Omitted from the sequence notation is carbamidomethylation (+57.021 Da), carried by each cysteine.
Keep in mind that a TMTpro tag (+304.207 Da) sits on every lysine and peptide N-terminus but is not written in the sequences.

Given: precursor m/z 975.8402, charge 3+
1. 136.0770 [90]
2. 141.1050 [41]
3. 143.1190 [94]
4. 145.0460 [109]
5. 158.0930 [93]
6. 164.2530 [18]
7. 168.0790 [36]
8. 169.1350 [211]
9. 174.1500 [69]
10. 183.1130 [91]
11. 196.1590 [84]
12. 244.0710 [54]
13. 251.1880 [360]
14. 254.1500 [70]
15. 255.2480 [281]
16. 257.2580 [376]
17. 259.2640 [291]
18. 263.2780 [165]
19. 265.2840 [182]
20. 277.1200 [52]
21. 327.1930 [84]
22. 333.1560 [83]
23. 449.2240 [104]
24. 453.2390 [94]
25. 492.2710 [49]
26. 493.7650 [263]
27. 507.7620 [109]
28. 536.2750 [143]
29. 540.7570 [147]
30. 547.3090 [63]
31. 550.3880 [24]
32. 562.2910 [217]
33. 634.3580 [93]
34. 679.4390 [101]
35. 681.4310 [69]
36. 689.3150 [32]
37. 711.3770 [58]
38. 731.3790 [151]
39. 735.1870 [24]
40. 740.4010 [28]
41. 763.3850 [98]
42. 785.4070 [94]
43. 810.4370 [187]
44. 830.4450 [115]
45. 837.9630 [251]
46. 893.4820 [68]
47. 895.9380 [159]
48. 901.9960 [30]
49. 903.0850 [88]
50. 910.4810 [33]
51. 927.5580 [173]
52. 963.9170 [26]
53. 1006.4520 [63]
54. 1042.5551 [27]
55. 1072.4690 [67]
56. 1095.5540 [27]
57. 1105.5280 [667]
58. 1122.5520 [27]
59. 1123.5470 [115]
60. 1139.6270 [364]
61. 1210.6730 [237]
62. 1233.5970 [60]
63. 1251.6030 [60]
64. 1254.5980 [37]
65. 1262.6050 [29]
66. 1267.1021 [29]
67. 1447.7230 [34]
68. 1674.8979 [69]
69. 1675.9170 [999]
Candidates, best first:
1. ASGGGECTVQPVGPNAPDTFEVK 99%
Formula: C114[13C]14H203N29[15N]4O42S
Calculated monoisotopic mass: 2924.4835 Da
Precursor mass error: +5.2 ppm
Matched intensity: 32%
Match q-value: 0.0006
Measured neutral mass: 2924.499 Da
Stretches of unproven order: A1-G5, C7-V9, P11-V12, P14-N15, T19-F20, V22-K23
Labelled peaks:
b9-H2O	1105.5280
y7	1139.6270
y13^2	837.9630
y8	1210.6730
y5	927.5580
y11-NH3^2	731.3790
b9	1123.5470
y3	679.4390
b6	763.3850
b5	634.3580
internal-PVG	254.1500
y13	1674.8979
y14-NH3^2	893.4820
b8-H2O	1006.4520
b10	1251.6030
b10-H2O	1233.5970
y10^2	711.3770
b12	1447.7230
internal-PDTFEV	689.3150
y14^2	901.9960
y22-NH3^2	1267.1021
a9	1095.5540
y6	1042.5551
y2	550.3880

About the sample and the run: The sample was obtained from Cricetulus griseus. Sample conditions: run type: fraction series; strain: CHO-K1 GS; material: cells; extract: tryptic peptides, high pH reversed-phase fraction; fraction: fraction 2. Protease: trypsin. Tandem mass spectra were obtained on timsTOF Pro.